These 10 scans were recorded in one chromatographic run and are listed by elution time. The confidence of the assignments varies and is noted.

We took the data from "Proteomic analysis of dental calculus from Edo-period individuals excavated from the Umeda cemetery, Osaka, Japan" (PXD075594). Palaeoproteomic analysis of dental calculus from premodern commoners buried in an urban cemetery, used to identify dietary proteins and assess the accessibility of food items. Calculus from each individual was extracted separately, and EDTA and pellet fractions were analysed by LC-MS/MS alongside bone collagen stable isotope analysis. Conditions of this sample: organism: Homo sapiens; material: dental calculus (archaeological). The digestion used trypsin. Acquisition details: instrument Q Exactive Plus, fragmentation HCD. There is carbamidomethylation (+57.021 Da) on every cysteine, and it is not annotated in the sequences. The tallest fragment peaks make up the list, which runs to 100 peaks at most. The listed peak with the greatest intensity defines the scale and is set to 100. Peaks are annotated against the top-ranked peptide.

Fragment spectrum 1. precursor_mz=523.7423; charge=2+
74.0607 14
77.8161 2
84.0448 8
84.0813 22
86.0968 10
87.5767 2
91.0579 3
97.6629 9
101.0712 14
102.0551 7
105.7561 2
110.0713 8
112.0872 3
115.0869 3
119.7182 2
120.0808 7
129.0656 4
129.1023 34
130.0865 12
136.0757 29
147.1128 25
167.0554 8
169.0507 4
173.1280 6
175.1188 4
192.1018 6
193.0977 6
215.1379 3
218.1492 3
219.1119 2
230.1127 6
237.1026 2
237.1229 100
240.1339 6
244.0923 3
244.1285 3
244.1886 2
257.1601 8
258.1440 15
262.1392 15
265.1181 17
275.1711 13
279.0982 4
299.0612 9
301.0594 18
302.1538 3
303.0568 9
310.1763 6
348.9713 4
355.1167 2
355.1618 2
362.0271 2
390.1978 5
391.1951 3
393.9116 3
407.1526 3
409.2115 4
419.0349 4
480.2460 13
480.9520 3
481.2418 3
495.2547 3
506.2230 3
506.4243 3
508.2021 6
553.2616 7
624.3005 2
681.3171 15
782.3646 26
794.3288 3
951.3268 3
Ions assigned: 147.1128 (y(1) +K), 275.1711 (y(2) +Q), 390.1978 (y(3) +D), 553.2616 (y(4) +Y), 624.3005 (y(5) +A), 681.3171 (y(6) +G), 782.3646 (y(7) +T), 265.1181 (b(2) +TY), 129.1023 (y(1)-H2O), 130.0865 (y(1)-NH3), 257.1601 (y(2)-H2O), 258.1440 (y(2)-NH3), 74.0607 (a(1)), 237.1229 (a(2)), 129.0656 (int. GA), 230.1127 (int. TGA), 244.0923 (int. DQ), 279.0982 (int. YD), 407.1526 (int. YDQ), 84.0448 (Imm-Q-NH3), 84.0813 (Imm-K-NH3), 101.0712 (Imm-Q), 136.0757 (Imm-Y)
Assignment: TYTGAYDQK (confident)
Monoisotopic mass: 1045.4716 Da | Share of listed intensity explained: 62% | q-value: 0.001

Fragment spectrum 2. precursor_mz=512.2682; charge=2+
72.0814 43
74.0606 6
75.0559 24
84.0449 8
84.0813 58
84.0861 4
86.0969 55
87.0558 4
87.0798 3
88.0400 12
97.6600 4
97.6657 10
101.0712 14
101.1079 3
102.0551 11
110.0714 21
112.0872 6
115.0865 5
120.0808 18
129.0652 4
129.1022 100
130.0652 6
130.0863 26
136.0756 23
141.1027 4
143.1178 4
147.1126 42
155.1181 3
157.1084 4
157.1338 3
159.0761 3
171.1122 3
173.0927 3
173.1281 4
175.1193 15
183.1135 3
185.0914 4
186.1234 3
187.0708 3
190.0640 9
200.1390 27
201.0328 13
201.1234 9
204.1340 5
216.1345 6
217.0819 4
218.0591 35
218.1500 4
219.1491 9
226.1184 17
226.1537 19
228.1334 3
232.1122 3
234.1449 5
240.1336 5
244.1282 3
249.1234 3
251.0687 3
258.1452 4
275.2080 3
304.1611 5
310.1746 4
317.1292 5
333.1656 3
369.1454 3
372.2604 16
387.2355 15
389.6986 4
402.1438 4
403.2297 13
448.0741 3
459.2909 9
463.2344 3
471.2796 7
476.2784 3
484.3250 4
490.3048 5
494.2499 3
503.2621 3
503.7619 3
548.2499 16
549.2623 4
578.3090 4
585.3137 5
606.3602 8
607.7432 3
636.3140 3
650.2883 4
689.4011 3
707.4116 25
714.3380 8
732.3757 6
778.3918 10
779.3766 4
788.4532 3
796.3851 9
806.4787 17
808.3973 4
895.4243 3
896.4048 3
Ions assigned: 147.1126 (y(1) +K), 275.2080 (y(2) +K), 372.2604 (y(3) +P), 459.2909 (y(4) +S), 606.3602 (y(5) +F), 707.4116 (y(6) +T), 806.4787 (y(7) +V), 218.0591 (b(2) +GC), 317.1292 (b(3) +V), 129.1022 (y(1)-H2O), 130.0863 (y(1)-NH3), 689.4011 (y(6)-H2O), 190.0640 (a(2)), 503.2621 (p-H2O^2), 72.0814 (Imm-V), 74.0606 (Imm-T), 84.0813 (Imm-K-NH3), 101.1079 (Imm-K), 120.0808 (Imm-F), 503.7619 (p-H2O^2 iso1)
Assignment: GCVTFSPKK (confident)
Monoisotopic mass: 1022.5219 Da | Share of listed intensity explained: 43% | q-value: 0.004

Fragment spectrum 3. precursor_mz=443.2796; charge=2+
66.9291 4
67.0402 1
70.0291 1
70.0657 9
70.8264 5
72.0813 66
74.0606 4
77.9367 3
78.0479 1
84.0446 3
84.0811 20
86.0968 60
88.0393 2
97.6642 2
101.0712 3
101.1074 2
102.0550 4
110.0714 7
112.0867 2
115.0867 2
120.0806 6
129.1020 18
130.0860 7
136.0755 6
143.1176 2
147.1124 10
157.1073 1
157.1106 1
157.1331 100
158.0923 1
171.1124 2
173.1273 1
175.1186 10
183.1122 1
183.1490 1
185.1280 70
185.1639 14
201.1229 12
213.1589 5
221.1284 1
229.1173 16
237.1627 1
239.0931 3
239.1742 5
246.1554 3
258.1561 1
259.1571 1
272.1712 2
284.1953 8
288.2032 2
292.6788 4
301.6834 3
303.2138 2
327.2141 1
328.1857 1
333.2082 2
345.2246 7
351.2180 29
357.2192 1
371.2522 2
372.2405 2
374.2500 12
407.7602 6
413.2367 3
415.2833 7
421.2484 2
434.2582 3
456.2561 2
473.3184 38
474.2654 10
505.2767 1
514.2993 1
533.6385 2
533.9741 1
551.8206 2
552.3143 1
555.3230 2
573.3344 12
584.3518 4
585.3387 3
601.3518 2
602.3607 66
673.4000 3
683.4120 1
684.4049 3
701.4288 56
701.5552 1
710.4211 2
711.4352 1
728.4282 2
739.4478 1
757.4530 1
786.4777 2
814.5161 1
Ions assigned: 147.1124 (y(1) +K), 303.2138 (y(2) +R), 374.2500 (y(3) +A), 473.3184 (y(4) +V), 237.1627 (y(4)^2), 602.3607 (y(5) +E), 301.6834 (y(5)^2), 701.4288 (y(6) +V), 351.2180 (y(6)^2), 814.5161 (y(7) +L), 407.7602 (y(7)^2), 185.1280 (b(2) +AL), 284.1953 (b(3) +V), 413.2367 (b(4) +E), 739.4478 (b(7) +VAR), 129.1020 (y(1)-H2O), 130.0860 (y(1)-NH3), 584.3518 (y(5)-H2O), 585.3387 (y(5)-NH3), 292.6788 (y(5)-H2O^2), 683.4120 (y(6)-H2O), 684.4049 (y(6)-NH3), 157.1331 (a(2)), 143.1176 (int. VA-CO), 171.1124 (int. VA), 185.1639 (int. LV-CO), 201.1229 (int. VE-CO), 213.1589 (int. LV), 229.1173 (int. VE), 327.2141 (int. VAR), 328.1857 (int. VEV), 456.2561 (int. EVAR), 72.0813 (Imm-V), 84.0446 (Imm-E-H2O), 84.0811 (Imm-K-NH3), 86.0968 (Imm-L/I), 101.1074 (Imm-K), 102.0550 (Imm-E), 112.0867 (Imm-R-NH3)
Assignment: ALVEVARK (fairly confident)
Monoisotopic mass: 884.5444 Da | Share of listed intensity explained: 80% | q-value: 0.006

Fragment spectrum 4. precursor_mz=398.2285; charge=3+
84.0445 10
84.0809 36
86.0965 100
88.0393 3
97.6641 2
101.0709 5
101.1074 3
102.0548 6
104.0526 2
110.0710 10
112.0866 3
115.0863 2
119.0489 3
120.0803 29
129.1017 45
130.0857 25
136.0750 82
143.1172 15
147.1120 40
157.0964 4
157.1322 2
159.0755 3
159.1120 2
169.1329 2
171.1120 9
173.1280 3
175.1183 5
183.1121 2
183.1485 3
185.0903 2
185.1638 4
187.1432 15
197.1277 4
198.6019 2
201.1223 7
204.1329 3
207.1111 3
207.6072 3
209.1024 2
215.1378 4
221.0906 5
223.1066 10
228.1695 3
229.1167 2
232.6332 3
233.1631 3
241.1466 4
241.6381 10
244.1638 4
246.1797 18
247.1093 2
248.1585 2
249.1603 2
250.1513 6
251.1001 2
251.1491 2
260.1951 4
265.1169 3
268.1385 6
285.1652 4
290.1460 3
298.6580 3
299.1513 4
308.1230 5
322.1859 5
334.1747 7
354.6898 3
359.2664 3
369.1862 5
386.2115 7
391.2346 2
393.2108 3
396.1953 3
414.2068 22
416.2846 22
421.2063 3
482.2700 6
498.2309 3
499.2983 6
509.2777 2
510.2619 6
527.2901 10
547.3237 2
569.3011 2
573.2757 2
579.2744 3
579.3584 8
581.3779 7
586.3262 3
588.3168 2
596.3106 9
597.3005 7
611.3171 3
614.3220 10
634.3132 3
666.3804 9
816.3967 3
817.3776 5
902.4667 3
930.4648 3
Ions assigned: 147.1120 (y(1) +K), 246.1797 (y(2) +V), 359.2664 (y(3) +L), 416.2846 (y(4) +G), 666.3804 (y(6) +SY), 285.1652 (b(2) +QR), 414.2068 (b(3) +E), 207.6072 (b(3)^2), 527.2901 (b(4) +I), 614.3220 (b(5) +S), 129.1017 (y(1)-H2O), 130.0857 (y(1)-NH3), 228.1695 (y(2)-H2O), 268.1385 (b(2)-NH3), 396.1953 (b(3)-H2O), 198.6019 (b(3)-H2O^2), 509.2777 (b(4)-H2O), 510.2619 (b(4)-NH3), 596.3106 (b(5)-H2O), 597.3005 (b(5)-NH3), 298.6580 (b(5)-H2O^2), 299.1513 (b(5)-NH3^2), 816.3967 (b(7)-H2O), 817.3776 (b(7)-NH3), 930.4648 (b(8)-NH3), 101.0709 (a(1)), 386.2115 (a(3)), 499.2983 (a(4)), 586.3262 (a(5)), 143.1172 (int. GL-CO), 171.1120 (int. GL), 173.1280 (int. IS-CO), 183.1121 (int. IS-H2O), 201.1223 (int. IS), 221.0906 (int. YG), 223.1066 (int. SY-CO), 251.1001 (int. SY), 308.1230 (int. SYG), 334.1747 (int. YGL), 421.2063 (int. ISYG), 84.0445 (Imm-E-H2O), 84.0809 (Imm-K-NH3), 86.0965 (Imm-L/I), 101.1074 (Imm-K), 102.0548 (Imm-E), 112.0866 (Imm-R-NH3), 136.0750 (Imm-Y)
Assignment: QREISYGLVK (confident)
Monoisotopic mass: 1191.6612 Da | Share of listed intensity explained: 73% | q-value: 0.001

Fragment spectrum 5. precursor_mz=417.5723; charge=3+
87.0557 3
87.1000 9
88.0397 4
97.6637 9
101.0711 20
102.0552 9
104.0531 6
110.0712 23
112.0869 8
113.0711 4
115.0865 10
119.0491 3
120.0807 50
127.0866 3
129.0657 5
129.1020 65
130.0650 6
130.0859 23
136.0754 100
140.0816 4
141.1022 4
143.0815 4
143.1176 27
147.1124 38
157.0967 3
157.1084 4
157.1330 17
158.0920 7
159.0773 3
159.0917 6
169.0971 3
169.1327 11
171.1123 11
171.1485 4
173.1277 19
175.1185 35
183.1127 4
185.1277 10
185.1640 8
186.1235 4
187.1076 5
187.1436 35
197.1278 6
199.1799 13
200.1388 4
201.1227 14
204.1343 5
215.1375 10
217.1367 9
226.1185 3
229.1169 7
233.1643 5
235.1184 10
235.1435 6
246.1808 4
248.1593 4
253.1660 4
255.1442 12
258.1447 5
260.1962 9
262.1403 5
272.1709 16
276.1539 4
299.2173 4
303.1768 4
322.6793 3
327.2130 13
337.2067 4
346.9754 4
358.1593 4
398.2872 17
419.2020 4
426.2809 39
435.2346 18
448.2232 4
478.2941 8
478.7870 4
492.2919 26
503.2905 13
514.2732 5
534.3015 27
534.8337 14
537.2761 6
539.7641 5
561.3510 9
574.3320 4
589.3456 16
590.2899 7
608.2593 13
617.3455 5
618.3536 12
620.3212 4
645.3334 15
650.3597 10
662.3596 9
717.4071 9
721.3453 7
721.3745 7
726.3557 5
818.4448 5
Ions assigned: 175.1185 (y(1) +R), 272.1709 (y(2) +P), 435.2346 (y(3) +Y), 534.3015 (y(4) +V), 662.3596 (y(5) +Q), 327.2130 (b(3) +RAV), 426.2809 (b(4) +V), 589.3456 (b(5) +Y), 717.4071 (b(6) +Q), 157.1084 (y(1)-H2O), 158.0920 (y(1)-NH3), 255.1442 (y(2)-NH3), 645.3334 (y(5)-NH3), 299.2173 (a(3)), 398.2872 (a(4)), 561.3510 (a(5)), 101.0711 (Imm-Q), 112.0869 (Imm-R-NH3), 136.0754 (Imm-Y)
Assignment: RAVVYQVYPR (confident)
Monoisotopic mass: 1249.6931 Da | Share of listed intensity explained: 33% | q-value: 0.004

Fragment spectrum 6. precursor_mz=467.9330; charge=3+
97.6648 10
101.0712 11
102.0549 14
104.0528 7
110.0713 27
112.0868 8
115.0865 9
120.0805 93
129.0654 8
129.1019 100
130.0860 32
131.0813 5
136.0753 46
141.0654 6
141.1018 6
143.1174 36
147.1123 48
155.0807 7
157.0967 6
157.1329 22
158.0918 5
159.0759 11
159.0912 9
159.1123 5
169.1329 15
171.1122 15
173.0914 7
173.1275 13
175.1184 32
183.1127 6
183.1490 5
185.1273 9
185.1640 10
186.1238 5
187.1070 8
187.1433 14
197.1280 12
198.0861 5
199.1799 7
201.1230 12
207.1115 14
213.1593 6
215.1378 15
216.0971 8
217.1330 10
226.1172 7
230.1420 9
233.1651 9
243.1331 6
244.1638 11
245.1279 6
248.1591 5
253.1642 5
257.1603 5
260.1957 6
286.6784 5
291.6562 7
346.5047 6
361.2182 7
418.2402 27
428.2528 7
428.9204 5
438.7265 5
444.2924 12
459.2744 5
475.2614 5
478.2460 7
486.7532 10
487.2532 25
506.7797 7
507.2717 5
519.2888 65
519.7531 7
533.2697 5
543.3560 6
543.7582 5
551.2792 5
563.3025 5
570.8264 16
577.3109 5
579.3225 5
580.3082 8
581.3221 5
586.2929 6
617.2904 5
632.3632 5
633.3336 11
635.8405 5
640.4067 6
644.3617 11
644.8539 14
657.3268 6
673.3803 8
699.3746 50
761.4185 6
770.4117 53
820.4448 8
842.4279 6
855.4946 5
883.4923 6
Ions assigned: 175.1184 (y(1) +R), 361.2182 (y(3) +SV), 418.2402 (y(4) +G), 519.2888 (y(5) +T), 632.3632 (y(6) +I), 644.8539 (y(13)^2), 171.1122 (b(2) +LG), 699.3746 (b(7)), 770.4117 (b(8) +A), 883.4923 (b(9) +I), 158.0918 (y(1)-NH3), 257.1603 (y(2)-NH3), 551.2792 (y(11)-NH3^2), 635.8405 (y(13)-H2O^2), 143.1174 (a(2)), 112.0868 (Imm-R-NH3)
Assignment: LGLRSGDAITGSVR (fairly confident)
Monoisotopic mass: 1400.7736 Da | Share of listed intensity explained: 26% | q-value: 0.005

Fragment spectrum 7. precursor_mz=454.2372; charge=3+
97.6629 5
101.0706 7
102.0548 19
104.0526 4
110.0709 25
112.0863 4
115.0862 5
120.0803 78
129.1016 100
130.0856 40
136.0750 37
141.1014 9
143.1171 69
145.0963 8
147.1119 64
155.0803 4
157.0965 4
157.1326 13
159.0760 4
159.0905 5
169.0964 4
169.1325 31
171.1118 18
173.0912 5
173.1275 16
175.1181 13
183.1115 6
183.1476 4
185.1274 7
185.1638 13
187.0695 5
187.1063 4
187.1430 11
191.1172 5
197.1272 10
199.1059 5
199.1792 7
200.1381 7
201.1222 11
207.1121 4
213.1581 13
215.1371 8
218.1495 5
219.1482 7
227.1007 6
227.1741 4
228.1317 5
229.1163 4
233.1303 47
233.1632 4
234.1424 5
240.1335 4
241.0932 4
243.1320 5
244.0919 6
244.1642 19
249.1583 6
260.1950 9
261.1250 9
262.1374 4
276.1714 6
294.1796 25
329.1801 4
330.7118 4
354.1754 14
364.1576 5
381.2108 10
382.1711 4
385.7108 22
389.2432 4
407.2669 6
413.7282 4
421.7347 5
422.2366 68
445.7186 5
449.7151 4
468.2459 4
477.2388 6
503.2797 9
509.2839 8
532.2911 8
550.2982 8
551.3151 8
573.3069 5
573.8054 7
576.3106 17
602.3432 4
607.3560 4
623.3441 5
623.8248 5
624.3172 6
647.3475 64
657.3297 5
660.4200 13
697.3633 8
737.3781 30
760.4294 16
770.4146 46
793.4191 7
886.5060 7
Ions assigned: none
Assignment: no confident match

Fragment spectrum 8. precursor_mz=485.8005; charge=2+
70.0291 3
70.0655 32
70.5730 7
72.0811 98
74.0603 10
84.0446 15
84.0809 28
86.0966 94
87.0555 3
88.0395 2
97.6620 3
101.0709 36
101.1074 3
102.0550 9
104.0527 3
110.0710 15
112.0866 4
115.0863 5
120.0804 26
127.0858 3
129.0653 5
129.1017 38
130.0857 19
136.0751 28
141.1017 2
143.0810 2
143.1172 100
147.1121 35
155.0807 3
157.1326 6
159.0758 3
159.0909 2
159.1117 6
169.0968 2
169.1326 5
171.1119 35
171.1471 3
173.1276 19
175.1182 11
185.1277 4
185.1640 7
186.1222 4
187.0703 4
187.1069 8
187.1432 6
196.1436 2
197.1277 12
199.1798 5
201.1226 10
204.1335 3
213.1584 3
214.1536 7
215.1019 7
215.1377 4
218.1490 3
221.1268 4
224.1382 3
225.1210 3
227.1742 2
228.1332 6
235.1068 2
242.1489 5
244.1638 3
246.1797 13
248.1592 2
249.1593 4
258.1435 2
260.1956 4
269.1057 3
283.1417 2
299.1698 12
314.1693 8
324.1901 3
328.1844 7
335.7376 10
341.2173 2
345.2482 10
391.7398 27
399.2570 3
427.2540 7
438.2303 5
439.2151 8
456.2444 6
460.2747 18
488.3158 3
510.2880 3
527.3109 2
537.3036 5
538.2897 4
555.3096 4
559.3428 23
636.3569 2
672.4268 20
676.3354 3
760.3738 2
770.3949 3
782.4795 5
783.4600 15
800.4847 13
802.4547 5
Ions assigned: 147.1121 (y(1) +K), 246.1797 (y(2) +V), 345.2482 (y(3) +V), 460.2747 (y(4) +D), 559.3428 (y(5) +V), 672.4268 (y(6) +I), 800.4847 (y(7) +Q), 171.1119 (b(2) +AV), 299.1698 (b(3) +Q), 129.1017 (y(1)-H2O), 130.0857 (y(1)-NH3), 782.4795 (y(7)-H2O), 783.4600 (y(7)-NH3), 391.7398 (y(7)-H2O^2), 143.1172 (a(2)), 185.1640 (int. IV-CO), 187.1069 (int. VD-CO), 213.1584 (int. IV), 214.1536 (int. QI-CO), 215.1019 (int. VD), 228.1332 (int. VQ), 242.1489 (int. QI), 314.1693 (int. VDV), 328.1844 (int. IVD), 341.2173 (int. VQI), 427.2540 (int. IVDV), 456.2444 (int. QIVD), 72.0811 (Imm-V), 84.0446 (Imm-Q-NH3), 84.0809 (Imm-K-NH3), 86.0966 (Imm-L/I), 88.0395 (Imm-D), 101.0709 (Imm-Q), 101.1074 (Imm-K)
Assignment: AVQIVDVVK (confident)
Monoisotopic mass: 969.5859 Da | Share of listed intensity explained: 66% | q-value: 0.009

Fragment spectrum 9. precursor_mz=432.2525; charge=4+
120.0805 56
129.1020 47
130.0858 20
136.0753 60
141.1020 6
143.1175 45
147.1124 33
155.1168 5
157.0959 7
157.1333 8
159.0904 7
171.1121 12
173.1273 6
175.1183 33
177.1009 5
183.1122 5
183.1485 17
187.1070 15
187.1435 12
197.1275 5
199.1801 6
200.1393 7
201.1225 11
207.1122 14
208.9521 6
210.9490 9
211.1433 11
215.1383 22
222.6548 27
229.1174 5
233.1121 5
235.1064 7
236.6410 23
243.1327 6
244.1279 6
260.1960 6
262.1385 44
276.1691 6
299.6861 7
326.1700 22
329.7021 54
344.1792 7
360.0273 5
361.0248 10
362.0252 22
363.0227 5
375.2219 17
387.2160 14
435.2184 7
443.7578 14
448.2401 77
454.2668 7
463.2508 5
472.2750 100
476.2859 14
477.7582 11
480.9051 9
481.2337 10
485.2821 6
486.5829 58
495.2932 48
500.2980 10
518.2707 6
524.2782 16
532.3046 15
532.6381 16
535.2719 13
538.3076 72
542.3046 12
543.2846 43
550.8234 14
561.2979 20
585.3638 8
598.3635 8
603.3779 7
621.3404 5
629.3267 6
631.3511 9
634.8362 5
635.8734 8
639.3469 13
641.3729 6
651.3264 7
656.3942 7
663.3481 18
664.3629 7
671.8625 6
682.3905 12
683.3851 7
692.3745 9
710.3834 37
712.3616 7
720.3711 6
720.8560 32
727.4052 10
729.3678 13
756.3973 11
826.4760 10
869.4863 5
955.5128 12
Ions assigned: 175.1183 (y(1) +R), 222.6548 (y(3)^2 +RL), 329.7021 (y(5)^2 +VD), 387.2160 (y(6)^2 +D), 443.7578 (y(7)^2 +L), 500.2980 (y(8)^2 +L), 550.8234 (y(9)^2 +T), 635.8734 (y(11)^2 +AV), 476.2859 (y(12)^3 +R), 495.2932 (y(13)^3 +G), 538.3076 (y(14)^3 +E), 243.1327 (b(2) +LE), 727.4052 (b(7)), 542.3046 (y(4)-NH3), 641.3729 (y(5)-NH3), 756.3973 (y(6)-NH3), 869.4863 (y(7)-NH3), 710.3834 (b(7)-NH3), 215.1383 (a(2))
Assignment: LEGRAVTLLDVDRLR (fairly confident)
Monoisotopic mass: 1724.9897 Da | Share of listed intensity explained: 25% | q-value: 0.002

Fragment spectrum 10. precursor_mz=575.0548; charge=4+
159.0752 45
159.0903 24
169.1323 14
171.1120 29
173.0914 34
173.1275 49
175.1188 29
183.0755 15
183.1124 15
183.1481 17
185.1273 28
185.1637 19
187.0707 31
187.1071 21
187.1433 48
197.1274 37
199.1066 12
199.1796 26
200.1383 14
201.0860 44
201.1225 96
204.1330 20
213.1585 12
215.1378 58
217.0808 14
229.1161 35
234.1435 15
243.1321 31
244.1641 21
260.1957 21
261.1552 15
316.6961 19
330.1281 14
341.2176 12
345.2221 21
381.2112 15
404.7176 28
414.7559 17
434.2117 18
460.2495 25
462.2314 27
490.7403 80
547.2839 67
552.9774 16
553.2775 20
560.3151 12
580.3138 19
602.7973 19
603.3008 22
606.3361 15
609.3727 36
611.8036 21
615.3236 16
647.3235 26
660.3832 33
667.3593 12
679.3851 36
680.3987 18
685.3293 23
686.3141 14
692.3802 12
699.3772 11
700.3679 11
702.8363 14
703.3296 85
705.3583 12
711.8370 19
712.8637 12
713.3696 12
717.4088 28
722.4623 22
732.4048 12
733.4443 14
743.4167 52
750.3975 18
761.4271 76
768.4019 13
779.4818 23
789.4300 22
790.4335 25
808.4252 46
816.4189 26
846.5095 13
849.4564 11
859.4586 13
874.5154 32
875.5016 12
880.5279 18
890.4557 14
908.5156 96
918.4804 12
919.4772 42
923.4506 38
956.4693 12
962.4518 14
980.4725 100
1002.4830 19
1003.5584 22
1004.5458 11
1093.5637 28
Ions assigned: none
Assignment: no reliable match